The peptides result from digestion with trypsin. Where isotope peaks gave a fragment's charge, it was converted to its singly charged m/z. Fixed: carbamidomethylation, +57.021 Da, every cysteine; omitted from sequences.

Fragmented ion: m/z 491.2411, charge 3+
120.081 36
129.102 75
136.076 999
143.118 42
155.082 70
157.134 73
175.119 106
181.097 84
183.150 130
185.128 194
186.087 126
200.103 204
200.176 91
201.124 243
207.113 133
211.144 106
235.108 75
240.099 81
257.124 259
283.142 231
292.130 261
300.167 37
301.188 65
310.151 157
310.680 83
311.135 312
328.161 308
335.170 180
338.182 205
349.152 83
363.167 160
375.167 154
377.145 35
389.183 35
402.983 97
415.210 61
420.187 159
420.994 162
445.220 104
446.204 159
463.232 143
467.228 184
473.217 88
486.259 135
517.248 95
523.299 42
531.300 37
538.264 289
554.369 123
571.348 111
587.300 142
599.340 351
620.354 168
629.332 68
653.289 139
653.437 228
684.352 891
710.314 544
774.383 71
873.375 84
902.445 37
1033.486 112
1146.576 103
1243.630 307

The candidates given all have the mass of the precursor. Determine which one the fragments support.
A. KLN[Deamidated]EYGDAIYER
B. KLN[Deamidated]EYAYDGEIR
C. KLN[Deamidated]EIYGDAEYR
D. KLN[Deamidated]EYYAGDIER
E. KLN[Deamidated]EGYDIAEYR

Answer: C
The counts of b and y ions that match are 3 for A, 2 for B, 9 for C, 2 for D and 5 for E.

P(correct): 95%
Annotated peaks: y1 +R (175.119), y2 +Y (338.182), y3 +E (467.228), y4 +A (538.264), y5 +D (653.289), y6 +G (710.314), y7 +Y (873.375), b4 (486.259), b5 +I (599.340), a5 (571.348), Y immonium (136.076)